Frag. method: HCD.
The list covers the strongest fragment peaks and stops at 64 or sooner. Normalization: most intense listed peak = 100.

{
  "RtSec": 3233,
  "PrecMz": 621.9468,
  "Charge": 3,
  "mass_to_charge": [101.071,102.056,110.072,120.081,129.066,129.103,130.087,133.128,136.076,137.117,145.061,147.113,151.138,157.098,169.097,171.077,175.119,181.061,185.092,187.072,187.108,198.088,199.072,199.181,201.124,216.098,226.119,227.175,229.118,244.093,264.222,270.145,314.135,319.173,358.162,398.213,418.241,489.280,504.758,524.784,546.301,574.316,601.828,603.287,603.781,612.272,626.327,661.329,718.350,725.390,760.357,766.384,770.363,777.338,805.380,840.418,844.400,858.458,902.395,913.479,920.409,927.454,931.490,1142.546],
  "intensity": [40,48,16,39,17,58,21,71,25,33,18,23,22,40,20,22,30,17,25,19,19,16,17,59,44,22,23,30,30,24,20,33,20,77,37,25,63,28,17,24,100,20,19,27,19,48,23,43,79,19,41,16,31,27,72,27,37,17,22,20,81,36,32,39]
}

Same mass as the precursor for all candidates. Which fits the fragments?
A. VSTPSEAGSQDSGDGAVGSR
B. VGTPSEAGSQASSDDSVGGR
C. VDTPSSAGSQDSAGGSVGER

Option A, VSTPSEAGSQDSGDGAVGSR. Match counts for b and y ions: 10 for A, 2 for B and 3 for C.

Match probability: 0.99
Peak labels: 546.301 is y6+ | 920.409 is y10+ | 718.350 is y8+ | 319.173 is y3+ | 805.380 is y9+ | 418.241 is y4+ | 102.056 is immonium E | 661.329 is y7+ | 101.071 is immonium Q | 270.145 is b3-H2O+ | 175.119 is y1+ | 489.280 is y5+ | 244.093 is int. DGA | 216.098 is int. AGS | 902.395 is y10-H2O+ | 314.135 is int. PSE | 169.097 is b2-H2O+ | 187.108 is b2+ | 198.088 is int. AGS-H2O